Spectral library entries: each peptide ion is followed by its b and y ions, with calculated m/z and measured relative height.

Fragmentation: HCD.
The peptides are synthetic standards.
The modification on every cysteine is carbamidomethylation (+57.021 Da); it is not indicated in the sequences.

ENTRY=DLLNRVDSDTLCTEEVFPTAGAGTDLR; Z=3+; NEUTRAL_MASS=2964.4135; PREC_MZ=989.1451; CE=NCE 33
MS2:
• 175.119;14 <y1>
• 229.118;7 <b2>
• 288.203;38 <y2>
• 342.202;3 <b3>
• 479.751;11 <y10^2>
• 553.285;4 <y11^2>
• 561.299;8 <y5>
• 565.278;5 <b10^2>
• 612.346;5 <b5>
• 621.820;4 <b11^2>
• 632.336;3 <y6>
• 689.358;16 <y7>
• 701.835;4 <b12^2>
• 711.415;5 <b6>
• 760.395;10 <y8>
• 826.442;9 <b7>
• 861.442;12 <y9>
• 881.402;3 <b15^2>
• 958.495;100 <y10>
• 1028.501;16 <b9>
• 1105.564;45 <y11>
• 1129.548;16 <b10>
• 1204.632;9 <y12>
• 1242.632;33 <b11>
• 1333.675;7 <y13>
• 1402.663;11 <b12>
• 1563.765;3 <y15>
• 1761.796;4 <b15>
$$$$

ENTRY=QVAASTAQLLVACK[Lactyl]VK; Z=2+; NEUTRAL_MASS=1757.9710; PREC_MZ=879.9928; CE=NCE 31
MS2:
• 147.113;34 <y1>
• 228.134;100 <b2>
• 246.181;24 <y2>
• 299.171;54 <b3>
• 370.208;16 <b4>
• 446.297;25 <y3>
• 457.241;10 <b5>
• 558.288;5 <b6>
• 606.328;2 <y4>
• 629.325;8 <b7>
• 730.911;1 <y13^2>
• 757.384;11 <b8>
• 757.406;3 <b14^2>
• 806.940;22 <b15^2>
• 870.468;5 <b9>
• 1082.620;2 <b11>
$$$$

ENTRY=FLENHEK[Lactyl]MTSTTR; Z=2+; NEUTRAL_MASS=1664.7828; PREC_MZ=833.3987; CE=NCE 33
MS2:
• 175.119;22 <y1>
• 261.160;31 <b2>
• 276.167;8 <y2>
• 377.214;9 <y3>
• 390.202;6 <b3>
• 464.246;18 <y4>
• 504.245;5 <b4>
• 565.294;31 <y5>
• 581.780;55 <y9^2>
• 638.801;32 <y10^2>
• 641.304;15 <b5>
• 696.334;48 <y6>
• 703.322;32 <y11^2>
• 759.865;25 <y12^2>
• 770.347;17 <b6>
• 896.451;83 <y7>
• 970.463;12 <b7>
• 1025.493;100 <y8>
• 1101.503;8 <b8>
• 1162.552;44 <y9>
• 1202.551;4 <b9>
• 1276.595;33 <y10>
• 1289.583;3 <b10>
• 1390.631;3 <b11>
• 1405.638;31 <y11>
$$$$